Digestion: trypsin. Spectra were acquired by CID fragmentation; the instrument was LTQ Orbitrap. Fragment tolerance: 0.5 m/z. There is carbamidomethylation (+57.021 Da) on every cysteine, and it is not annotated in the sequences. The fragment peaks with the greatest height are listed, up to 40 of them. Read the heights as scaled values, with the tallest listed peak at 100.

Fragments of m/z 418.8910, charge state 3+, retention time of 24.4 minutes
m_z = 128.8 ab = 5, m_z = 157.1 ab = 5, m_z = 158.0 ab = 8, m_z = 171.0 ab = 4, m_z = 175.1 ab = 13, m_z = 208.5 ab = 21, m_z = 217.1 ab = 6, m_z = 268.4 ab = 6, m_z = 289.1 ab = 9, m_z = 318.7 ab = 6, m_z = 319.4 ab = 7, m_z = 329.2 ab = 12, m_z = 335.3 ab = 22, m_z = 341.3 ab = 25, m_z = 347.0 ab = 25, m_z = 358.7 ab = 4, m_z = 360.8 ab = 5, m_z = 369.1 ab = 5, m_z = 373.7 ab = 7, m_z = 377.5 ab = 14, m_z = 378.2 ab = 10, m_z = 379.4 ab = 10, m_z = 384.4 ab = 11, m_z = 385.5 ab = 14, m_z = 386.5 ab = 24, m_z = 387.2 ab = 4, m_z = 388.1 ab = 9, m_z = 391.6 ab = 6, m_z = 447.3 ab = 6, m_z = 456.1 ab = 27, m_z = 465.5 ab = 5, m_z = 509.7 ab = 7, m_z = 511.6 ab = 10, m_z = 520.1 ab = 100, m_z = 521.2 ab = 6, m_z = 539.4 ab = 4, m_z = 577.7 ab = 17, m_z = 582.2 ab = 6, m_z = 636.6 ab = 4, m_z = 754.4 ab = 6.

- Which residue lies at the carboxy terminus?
  That is arginine (R).

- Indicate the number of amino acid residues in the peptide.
  12 residues long.

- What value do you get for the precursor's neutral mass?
  The calculation (m/z − 1.00728) × 3 returns 1253.651 Da.

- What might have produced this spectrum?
  TDKRPPGSPSGR (0.99)

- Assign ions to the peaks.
  * 157.1 = y1-H2O
* 175.1 = y1
* 217.1 = b2
* 319.4 = y3
* 329.2 = y7++
* 347.0 = y10+++
* 377.5 = y8++
* 385.5 = y11+++
* 456.1 = y9++
* 520.1 = y10++
* 577.7 = y11++
* 754.4 = y8

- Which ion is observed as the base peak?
  It is y10++ at m/z 520.1: the last 10 residues (KRPPGSPSGR), charge 2+.